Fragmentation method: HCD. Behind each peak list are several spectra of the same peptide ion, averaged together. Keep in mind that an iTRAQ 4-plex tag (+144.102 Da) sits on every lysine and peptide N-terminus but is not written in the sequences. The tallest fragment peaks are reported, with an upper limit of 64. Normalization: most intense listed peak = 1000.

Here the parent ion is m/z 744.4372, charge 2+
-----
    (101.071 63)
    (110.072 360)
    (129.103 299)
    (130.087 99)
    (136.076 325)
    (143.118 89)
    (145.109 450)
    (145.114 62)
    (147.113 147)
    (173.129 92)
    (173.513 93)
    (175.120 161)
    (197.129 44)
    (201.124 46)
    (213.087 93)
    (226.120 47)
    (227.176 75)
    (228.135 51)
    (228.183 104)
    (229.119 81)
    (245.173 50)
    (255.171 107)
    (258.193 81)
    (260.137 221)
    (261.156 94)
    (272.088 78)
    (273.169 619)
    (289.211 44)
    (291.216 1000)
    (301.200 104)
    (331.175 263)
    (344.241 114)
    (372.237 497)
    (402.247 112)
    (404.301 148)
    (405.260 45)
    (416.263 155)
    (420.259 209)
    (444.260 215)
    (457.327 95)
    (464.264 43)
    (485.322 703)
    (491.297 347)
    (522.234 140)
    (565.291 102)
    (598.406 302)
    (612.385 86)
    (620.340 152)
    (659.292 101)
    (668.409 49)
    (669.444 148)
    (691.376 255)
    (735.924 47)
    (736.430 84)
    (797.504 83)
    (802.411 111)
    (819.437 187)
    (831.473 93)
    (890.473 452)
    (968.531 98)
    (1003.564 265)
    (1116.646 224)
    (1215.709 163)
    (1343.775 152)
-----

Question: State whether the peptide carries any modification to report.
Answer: No, none to report.

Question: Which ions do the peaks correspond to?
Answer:
ion	m/z
y1 +K	291.216
y2 +E	420.259
y3 +A	491.297
y4 +E	620.340
y5 +A	691.376
y6 +Q	819.437
y7 +A	890.473
y8 +L	1003.564
y9 +L	1116.646
y10 +V	1215.709
b1 +Q	273.169
b2 +V	372.237
b3 +L	485.322
b4 +L	598.406
b5 +A	669.444
b6 +Q	797.504
y2-H2O	402.247
y6-NH3	802.411
a1	245.173
a2	344.241
a3	457.327
precursor-NH3(2+)	735.924
int(LL)	227.176
immonium Q	101.071
whole tag	145.109
precursor-NH3(2+) M+1	736.430

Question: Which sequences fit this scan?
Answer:
1. QVLLAQAEAEK	99%

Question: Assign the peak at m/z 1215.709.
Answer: m/z 1215.709: y10, the last 10 residues (VLLAQAEAEK), charge 1+.